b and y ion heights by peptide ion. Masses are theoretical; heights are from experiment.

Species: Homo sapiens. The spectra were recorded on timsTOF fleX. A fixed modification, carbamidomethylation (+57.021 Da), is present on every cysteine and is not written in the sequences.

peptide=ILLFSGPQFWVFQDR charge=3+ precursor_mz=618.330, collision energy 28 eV
227.175	25	b2
283.140	47	y4^2
290.146	33	y2
340.259	25	b3
418.204	28	y3
425.714	31	y6^2
487.328	19	b4
565.273	36	y4
574.360	47	b5
611.804	25	y9^2
631.381	27	b6
640.315	38	y10^2
664.341	100	y5
683.831	38	y11^2
728.434	16	b7
757.365	59	y12^2
813.907	38	y13^2
850.421	27	y6
856.493	22	b8
997.489	10	y7
1003.561	28	b9
1189.641	10	b10
1222.600	17	y9
1366.654	5	y11

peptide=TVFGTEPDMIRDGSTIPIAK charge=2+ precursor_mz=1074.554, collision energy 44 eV
405.213	73	b4
428.287	100	y4
506.261	86	b5
635.304	82	b6
847.383	23	b8
1362.636	30	b12
1642.847	33	y15

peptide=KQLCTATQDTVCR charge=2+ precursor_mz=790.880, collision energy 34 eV
257.161	100	b2
370.245	53	b3
535.266	67	y4
650.293	84	y5
778.351	56	y6
879.399	61	y7
931.467	28	b8
1051.484	15	y9
1211.514	54	y10
1324.598	34	y11
1452.657	88	y12

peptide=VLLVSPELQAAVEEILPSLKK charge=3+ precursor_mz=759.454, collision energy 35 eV
213.160	47	b2
326.244	56	b3
425.312	36	b4
512.344	41	b5
572.377	18	y5
578.353	24	y10^2
685.461	31	y6
713.419	69	y13^2
738.440	56	b7
769.961	50	y14^2
798.545	7	y7
851.524	26	b8
883.009	100	y16^2
926.525	99	y17^2
927.587	29	y8
976.059	45	y18^2
1032.601	54	y19^2
1056.630	64	y9
1121.656	14	b11
1155.698	6	y10
1226.735	41	y11
1297.773	19	y12
1425.831	30	y13

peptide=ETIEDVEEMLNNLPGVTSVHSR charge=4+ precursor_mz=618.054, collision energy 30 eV
399.210	14	y3
470.254	100	y9^2
473.224	7	b4
585.310	38	y5
640.839	57	y12^2
686.358	37	y6
687.320	20	b6
816.362	42	b7
842.448	36	y8
939.501	31	y9
945.405	23	b8